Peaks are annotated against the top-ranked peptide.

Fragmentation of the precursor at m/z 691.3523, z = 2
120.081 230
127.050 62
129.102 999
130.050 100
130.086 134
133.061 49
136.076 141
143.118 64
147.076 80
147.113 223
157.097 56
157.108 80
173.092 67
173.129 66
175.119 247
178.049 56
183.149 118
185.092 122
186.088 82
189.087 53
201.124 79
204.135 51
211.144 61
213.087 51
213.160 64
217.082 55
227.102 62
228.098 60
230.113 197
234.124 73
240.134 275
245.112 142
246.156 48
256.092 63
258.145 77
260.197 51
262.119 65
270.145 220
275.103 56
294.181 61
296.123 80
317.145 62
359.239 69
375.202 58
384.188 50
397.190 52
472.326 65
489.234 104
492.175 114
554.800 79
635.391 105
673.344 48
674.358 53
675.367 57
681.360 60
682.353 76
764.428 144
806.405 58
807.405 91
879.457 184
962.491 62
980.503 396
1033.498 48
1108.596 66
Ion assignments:
  127.050 b2-H2O
  136.076 imm Y
  157.108 y1-H2O
  175.119 y1
  246.156 y2
  256.092 b3-H2O
  359.239 y3
  384.188 b4-H2O
  472.326 y4
  554.800 y9++
  635.391 y5
  682.353 p-H2O++
  764.428 y6
  879.457 y7
  962.491 y8-H2O
  980.503 y8
  1108.596 y9
Assignment: GSEKTDEYLLAR
Estimated confidence: confident
Modified residues: none | Monoisotopic mass: 1380.6885 Da | Precursor error: +1.1 ppm | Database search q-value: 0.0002 | Taxon: Mus musculus

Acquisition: Sample source (organism): Mus musculus. The study examines how loss of complex I subunit NDUFS4, in a mouse model of Leigh syndrome, affects complex I structure, assembly and function. This dataset gives label-free relative quantification of proteins in kidney mitochondrial membranes from wild-type and ndufs4 knockout littermates, with repeated injections of one sample per genotype. The sample: material: kidney mitochondrial membranes; genotype: wild type; health: healthy; time: age 4-5 weeks. Digestion: trypsin. Fragment spectra were generated by HCD and measured on Q Exactive HF.